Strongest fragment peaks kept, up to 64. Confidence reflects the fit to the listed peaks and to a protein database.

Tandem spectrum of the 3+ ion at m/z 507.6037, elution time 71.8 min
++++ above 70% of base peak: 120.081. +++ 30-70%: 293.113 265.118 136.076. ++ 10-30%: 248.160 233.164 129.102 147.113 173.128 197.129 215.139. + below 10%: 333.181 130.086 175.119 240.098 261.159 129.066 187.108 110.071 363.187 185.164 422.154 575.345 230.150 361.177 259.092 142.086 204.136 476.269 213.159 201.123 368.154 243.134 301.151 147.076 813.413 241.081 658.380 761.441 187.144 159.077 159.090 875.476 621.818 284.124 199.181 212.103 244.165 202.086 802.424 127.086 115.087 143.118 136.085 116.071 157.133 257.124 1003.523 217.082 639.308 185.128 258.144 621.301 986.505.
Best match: FLEQQNK(cm)VLDTK 75%
Ions assigned:
- y2-NH3++, 116.071
- immonium F, 120.081
- y1-H2O, 129.102
- y1-NH3, 130.086
- y1, 147.113
- VL-CO internal, 185.164
- VL internal, 213.159
- LE-CO internal, 215.139
- DT internal, 217.082
- y2-H2O, 230.150
- a2, 233.164
- LE internal, 243.134
- y2, 248.160
- QQ internal, 257.124
- b2, 261.159
- NK(cm) internal, 301.151
- y3, 363.187
- y4, 476.269
- y5, 575.345
- y10-H2O++, 621.818
- y6, 761.441
- y7, 875.476
- y8-NH3, 986.505
- y8, 1003.523

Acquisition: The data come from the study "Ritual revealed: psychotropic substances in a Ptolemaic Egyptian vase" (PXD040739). Proteomic analysis of residues from an archaeological Ptolemaic Egyptian vase, to identify the ingredients of a ritual drink, alongside ancient DNA, metabolomics and synchrotron analyses. A single pulverized vase sample was processed by two preparations: direct peptide extraction and SDS protein digestion. The sample: material: archaeological vase residue (pulverized pottery); extract: SDS digest with trypsin (S-Trap). The digesting enzyme was trypsin. The peptide ions were fragmented by HCD; the mass spectrometer was Q Exactive Plus.